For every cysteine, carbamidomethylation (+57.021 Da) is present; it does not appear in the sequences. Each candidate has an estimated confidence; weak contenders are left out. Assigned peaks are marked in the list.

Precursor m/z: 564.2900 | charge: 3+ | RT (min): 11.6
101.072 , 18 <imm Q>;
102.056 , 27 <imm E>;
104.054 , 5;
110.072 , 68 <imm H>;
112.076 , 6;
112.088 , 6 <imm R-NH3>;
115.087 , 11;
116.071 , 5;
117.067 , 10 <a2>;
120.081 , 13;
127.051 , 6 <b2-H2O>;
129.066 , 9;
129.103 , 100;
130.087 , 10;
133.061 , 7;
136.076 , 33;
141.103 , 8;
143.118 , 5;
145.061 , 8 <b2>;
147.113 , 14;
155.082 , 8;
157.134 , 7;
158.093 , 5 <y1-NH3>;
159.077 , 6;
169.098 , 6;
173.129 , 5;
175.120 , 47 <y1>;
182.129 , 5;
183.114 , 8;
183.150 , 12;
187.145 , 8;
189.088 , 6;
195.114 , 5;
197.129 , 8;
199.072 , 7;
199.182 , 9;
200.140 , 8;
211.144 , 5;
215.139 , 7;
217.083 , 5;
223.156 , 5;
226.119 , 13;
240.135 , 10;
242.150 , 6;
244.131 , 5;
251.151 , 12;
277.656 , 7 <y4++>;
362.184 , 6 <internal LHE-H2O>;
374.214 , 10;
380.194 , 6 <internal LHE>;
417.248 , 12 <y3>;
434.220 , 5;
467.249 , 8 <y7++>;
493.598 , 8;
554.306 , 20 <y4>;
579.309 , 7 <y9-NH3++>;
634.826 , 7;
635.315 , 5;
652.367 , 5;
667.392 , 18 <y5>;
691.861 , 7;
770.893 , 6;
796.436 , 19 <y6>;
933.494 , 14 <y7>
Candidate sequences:
1. GSEDKQLHELHLER [0.99]
PTMs: none
Formula: C71H115N23O25
Calculated monoisotopic mass: 1689.8434 Da
Precursor mass error: +2.8 ppm
Explained intensity: 41%
Bond coverage: 7 of 13
Protein: Unconventional myosin-Ig (MYO1G, B0I1T2)
Residues: 210-223
Precursor neutral mass: 1689.848 Da
Order not fixed by the main ion series: G1-S2, E3-L7, L12-E13

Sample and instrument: The sample under study is from Homo sapiens. Sample details: material: peripheral blood mononuclear cells; treatment: untreated control; extract: nuclear proteins; method: Q Exactive LC-MS/MS. Proteolysis: trypsin. Fragment ions were generated by HCD.